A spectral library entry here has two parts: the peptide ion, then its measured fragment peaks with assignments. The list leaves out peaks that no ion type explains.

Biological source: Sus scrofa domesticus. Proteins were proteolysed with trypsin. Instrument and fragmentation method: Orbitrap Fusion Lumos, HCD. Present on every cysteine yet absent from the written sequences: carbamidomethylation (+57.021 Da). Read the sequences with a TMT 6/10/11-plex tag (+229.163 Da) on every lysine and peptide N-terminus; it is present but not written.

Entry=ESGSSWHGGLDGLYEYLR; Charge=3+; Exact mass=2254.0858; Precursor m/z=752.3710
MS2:
110.071 [0.67] imm. H,
136.076 [0.21] imm. Y,
159.091 [0.37] imm. W,
175.119 [0.42] y1,
195.087 [0.12] int. HG,
230.170 [1.00] tag ion,
271.176 [0.08] y2-NH3,
293.113 [0.12] int. YE,
359.213 [0.14] b1,
451.266 [0.21] y3,
503.266 [0.13] b3,
529.249 [0.08] b8 2+,
557.759 [0.15] b9 2+,
562.302 [0.16] y4-H2O,
590.298 [0.40] b4,
649.335 [0.41] a5,
659.320 [0.28] b5-H2O,
671.815 [0.08] b11 2+,
677.330 [0.84] b5,
700.324 [0.15] b12 2+,
743.371 [0.10] y5,
835.414 [0.54] a6,
845.397 [0.11] b6-H2O,
863.409 [0.35] b6,
913.476 [0.76] y7,
1028.503 [0.14] y8,
1141.586 [0.09] y9,
1198.608 [0.18] y10,
1255.629 [0.60] y11
Confidence: very high

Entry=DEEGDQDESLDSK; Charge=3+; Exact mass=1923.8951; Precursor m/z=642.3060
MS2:
173.056 [0.08] int. GD,
199.071 [0.13] int. ES-H2O,
217.082 [0.07] int. ES,
227.066 [0.11] int. DE-H2O,
230.170 [0.69] tag ion,
244.093 [0.09] int. DQ,
245.077 [0.11] int. DE,
345.197 [0.30] b1,
376.276 [0.37] y1,
446.246 [0.12] a2,
463.308 [0.90] y2,
474.240 [0.36] b2,
560.325 [0.14] y3-H2O,
575.288 [0.16] a3,
578.335 [0.90] y3,
585.272 [0.04] b3-H2O,
603.283 [0.45] b3,
660.304 [0.37] b4,
691.419 [0.18] y4,
757.321 [0.11] b5-H2O,
775.331 [1.00] b5,
778.451 [0.19] y5,
875.395 [0.07] a6,
903.389 [0.19] b6,
1001.391 [0.05] b7-NH3,
1018.416 [0.38] b7,
1147.459 [0.06] b8,
1216.479 [0.10] b9-H2O
Confidence: very high

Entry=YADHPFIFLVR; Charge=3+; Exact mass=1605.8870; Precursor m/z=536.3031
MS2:
110.071 [0.23] imm. H,
120.081 [0.07] imm. F,
136.076 [0.06] imm. Y,
158.092 [0.04] y1-NH3,
175.119 [0.20] y1,
217.133 [0.29] int. PF-CO,
230.170 [0.29] tag ion,
233.165 [0.11] int. FI-CO,
245.128 [0.17] int. PF,
257.161 [0.08] y2-NH3,
261.160 [0.18] int. FI,
274.187 [0.04] y2,
358.212 [0.07] int. PFI,
358.682 [0.09] b4 2+,
365.239 [0.04] a1,
370.245 [0.04] y3-NH3,
374.244 [0.03] int. IFL,
387.271 [0.05] y3,
393.234 [0.11] b1,
408.228 [0.07] int. FIF,
436.276 [0.04] a2,
464.271 [0.12] b2,
480.743 [0.03] b6 2+,
505.280 [0.04] int. PFIF,
517.313 [0.04] y4-NH3,
534.340 [0.21] y4,
579.298 [1.00] b3,
647.424 [0.34] y5,
688.362 [0.12] a4,
698.346 [0.04] b4-H2O,
716.356 [0.22] b4,
794.491 [0.35] y6,
891.544 [0.21] y7
Confidence: very high

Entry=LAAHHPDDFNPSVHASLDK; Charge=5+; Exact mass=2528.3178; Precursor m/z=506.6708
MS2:
110.071 [0.68] imm. H,
120.081 [0.40] imm. F,
167.081 [0.07] int. PS-H2O,
181.108 [0.06] int. AH-CO,
185.092 [0.11] int. PS,
209.103 [0.18] int. AH,
213.087 [0.10] int. PD,
230.170 [0.39] tag ion,
235.119 [0.07] int. HP,
237.134 [0.06] int. VH,
306.156 [0.06] int. SVH-H2O,
315.259 [0.05] a1,
324.166 [0.07] int. SVH,
328.113 [0.39] int. PDD,
343.254 [0.13] b1,
362.855 [0.07] b8 3+,
376.275 [0.74] y1,
380.227 [0.24] b5 2+,
414.291 [0.27] b2,
421.219 [0.11] int. PSVH,
450.261 [0.21] y6 2+,
457.334 [0.07] a3,
465.172 [0.10] int. HPDD,
485.328 [0.81] b3,
486.266 [0.14] b7 2+,
491.302 [0.53] y2,
543.780 [0.54] b8 2+,
591.837 [0.09] y9 2+,
594.392 [0.36] a4,
604.386 [0.21] y3,
617.314 [0.07] b9 2+,
622.387 [1.00] b4,
674.335 [0.06] b10 2+,
691.418 [0.51] y4,
731.450 [0.13] a5,
759.445 [0.26] b5,
762.455 [0.43] y5,
899.513 [0.10] y6
Confidence: very high

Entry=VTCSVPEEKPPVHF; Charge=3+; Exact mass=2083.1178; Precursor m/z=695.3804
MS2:
110.071 [0.37] imm. H,
120.081 [0.04] imm. F,
230.170 [1.00] tag ion,
285.134 [0.10] y2-H2O,
294.181 [0.06] int. PPV,
301.244 [0.12] a1,
303.145 [0.33] y2,
329.239 [0.22] b1,
356.145 [0.04] int. PEE,
430.287 [0.13] b2,
431.240 [0.07] int. PPVH,
562.322 [0.06] a3,
590.317 [0.21] b3,
596.319 [0.19] y5,
616.351 [0.04] int. EEK,
649.354 [0.16] a4,
659.338 [0.16] b4-H2O,
677.349 [0.47] b4,
713.403 [0.28] int. PEEK,
744.910 [0.23] b9 2+,
748.422 [0.17] a5,
758.406 [0.06] b5-H2O,
776.417 [0.26] b5,
793.436 [0.05] b10 2+,
1002.510 [0.05] b7,
1131.554 [0.05] b8
Confidence: very high